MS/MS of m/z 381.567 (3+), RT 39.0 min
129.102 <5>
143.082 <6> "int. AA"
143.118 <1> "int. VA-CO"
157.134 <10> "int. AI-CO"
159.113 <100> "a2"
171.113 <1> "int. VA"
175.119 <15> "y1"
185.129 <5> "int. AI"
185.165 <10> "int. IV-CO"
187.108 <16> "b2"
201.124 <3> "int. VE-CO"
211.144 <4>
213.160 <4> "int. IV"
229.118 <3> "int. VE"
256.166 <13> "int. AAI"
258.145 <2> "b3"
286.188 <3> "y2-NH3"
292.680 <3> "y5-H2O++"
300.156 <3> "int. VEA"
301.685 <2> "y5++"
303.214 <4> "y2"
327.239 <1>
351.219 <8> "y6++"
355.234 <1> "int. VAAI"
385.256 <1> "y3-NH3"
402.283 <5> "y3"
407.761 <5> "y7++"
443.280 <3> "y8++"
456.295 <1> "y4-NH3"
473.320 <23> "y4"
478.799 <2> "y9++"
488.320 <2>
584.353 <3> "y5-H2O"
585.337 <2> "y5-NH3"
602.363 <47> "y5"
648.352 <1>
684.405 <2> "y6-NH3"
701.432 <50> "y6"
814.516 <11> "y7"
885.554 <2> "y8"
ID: SVAAIVEAVKR
Posterior probability: 99%
Close rivals: -
Protein match: Small ribosomal subunit protein uS10 (rpsJ, A0AA86E0H4)
Residues: 19-29
Observed mass: 1141.679 Da
Residues the ladder does not order: S1-V2

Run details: Species in the dataset: Sulfurospirillum multivorans and Sulfurospirillum cavolei NBRC 109482. Conditions of this sample: material: cells; extract: crude extract, short SDS gel cleanup. Protein digestion was performed with trypsin. Precursors were fragmented using HCD; instrument: Orbitrap Fusion.